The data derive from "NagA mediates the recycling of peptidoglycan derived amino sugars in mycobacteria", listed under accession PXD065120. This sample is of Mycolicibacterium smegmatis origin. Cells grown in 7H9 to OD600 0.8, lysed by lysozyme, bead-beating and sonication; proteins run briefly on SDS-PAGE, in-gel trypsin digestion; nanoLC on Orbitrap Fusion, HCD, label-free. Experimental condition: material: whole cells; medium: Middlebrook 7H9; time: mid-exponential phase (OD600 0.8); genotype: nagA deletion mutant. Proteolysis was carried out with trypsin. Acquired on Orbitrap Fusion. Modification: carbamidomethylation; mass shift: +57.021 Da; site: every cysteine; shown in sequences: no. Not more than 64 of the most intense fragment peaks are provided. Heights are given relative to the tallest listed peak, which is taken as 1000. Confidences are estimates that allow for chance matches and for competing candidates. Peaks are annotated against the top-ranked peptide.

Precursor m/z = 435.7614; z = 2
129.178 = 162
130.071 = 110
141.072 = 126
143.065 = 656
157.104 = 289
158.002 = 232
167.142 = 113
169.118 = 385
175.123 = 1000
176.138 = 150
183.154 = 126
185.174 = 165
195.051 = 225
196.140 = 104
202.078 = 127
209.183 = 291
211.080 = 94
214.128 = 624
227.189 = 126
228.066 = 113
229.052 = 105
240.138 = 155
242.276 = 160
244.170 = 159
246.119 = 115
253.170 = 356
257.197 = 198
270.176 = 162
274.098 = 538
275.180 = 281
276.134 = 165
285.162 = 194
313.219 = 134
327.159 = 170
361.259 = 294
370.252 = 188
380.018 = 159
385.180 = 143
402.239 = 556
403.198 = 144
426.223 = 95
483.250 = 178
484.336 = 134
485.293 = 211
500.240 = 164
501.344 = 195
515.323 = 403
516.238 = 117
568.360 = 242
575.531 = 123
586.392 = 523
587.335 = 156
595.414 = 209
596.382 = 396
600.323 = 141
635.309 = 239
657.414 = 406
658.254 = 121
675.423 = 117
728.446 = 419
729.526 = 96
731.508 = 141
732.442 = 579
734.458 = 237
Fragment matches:
* 175.123 = y1
* 214.128 = b3
* 285.162 = b4
* 402.239 = y4
* 515.323 = y5
* 586.392 = y6
* 657.414 = y7
* 728.446 = y8
Top candidate: AAAAALGVAR - very high
Monoisotopic mass: 869.5083 Da
Share of listed intensity explained: 27%
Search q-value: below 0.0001